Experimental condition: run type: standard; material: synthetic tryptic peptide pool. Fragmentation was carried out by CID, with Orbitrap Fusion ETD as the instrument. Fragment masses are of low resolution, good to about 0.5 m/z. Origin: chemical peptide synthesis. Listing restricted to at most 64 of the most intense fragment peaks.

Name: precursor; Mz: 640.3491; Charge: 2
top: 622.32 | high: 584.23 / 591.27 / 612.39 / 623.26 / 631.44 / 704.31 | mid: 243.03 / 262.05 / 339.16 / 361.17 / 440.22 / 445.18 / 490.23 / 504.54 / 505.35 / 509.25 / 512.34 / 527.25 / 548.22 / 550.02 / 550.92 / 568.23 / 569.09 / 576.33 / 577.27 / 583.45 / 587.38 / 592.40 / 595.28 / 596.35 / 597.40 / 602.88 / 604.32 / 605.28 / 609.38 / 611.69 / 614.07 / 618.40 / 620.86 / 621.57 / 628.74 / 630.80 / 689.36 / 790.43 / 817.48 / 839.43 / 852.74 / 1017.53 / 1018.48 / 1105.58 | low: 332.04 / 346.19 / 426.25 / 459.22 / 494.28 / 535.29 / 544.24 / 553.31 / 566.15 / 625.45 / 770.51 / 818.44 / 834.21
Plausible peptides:
1. DFSLLLTEVSR (0.99)
Chemical formula: C57H94N14O19 | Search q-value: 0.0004 | Measured neutral mass: 1278.684 Da | Peptide ends: one end was not made by the enzyme
Annotation: 631.44 [p-H2O^2] | 704.31 [y6] | 591.27 [y5] | 817.48 [y7] | 576.33 [b5] | 689.36 [b6] | 1018.48 [b9] | 490.23 [y4] | 445.18 [b4-H2O] | 790.43 [b7] | 1017.53 [y9] | 577.27 [b5 13C] | 592.40 [y5 13C] | 509.25 [y9^2] | 361.17 [y3] | 1105.58 [b10] | 262.05 [y2] | 818.44 [y7 13C] | 332.04 [b3-H2O]